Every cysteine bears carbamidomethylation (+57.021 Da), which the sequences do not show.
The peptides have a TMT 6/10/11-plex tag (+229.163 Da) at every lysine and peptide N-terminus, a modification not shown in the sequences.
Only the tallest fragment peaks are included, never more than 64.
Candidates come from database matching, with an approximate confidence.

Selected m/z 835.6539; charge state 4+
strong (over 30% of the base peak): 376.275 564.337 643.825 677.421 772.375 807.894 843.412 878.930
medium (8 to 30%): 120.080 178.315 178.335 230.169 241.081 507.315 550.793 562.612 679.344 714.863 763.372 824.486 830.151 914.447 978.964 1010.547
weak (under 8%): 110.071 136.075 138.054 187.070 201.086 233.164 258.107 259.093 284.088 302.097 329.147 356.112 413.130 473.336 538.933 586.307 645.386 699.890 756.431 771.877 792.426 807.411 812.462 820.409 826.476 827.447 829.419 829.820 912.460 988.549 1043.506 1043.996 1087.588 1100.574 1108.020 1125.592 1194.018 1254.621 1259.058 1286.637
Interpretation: LREEEVDADAADAAAAEEEDGEFLGMK, probability 99%
Modifications: only the fixed ones | Molecular formula: C135[13C]8H225N33[15N]2O54S | Mass error: -0.0 ppm | Share of listed intensity explained: 80% | Bond coverage: 19 of 26 | Source protein: Protein YIPF3 (YIPF3, Q9GZM5) | Organism: Homo sapiens
Fragment matches:
F immonium 120.080
internal DA 187.070
internal AE 201.086
cleaved tag 230.169
internal EE-18 241.081
internal ADA 258.107
internal EE 259.093
internal DAD 302.097
internal ADAA 329.147
y1 376.275
y2 507.315
b7^2 550.793
y3 564.337
b8^2 586.307
b9^2 643.825
y4 677.421
b10^2 679.344
b11^2 714.863
b12-18^2 763.372
b12^2 772.375
b13^2 807.894
y5 824.486
b14^2 843.412
b15^2 878.930
b16^2 914.447
b17^2 978.964
y7 1010.547
b7 1100.574
b19^2 1108.020
y8 1125.592
y9 1254.621
b9 1286.637

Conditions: The sample is from Homo sapiens. Experimental condition: material: cultured cells. The proteins had been digested by trypsin. Run on Orbitrap Fusion Lumos, fragmented with HCD.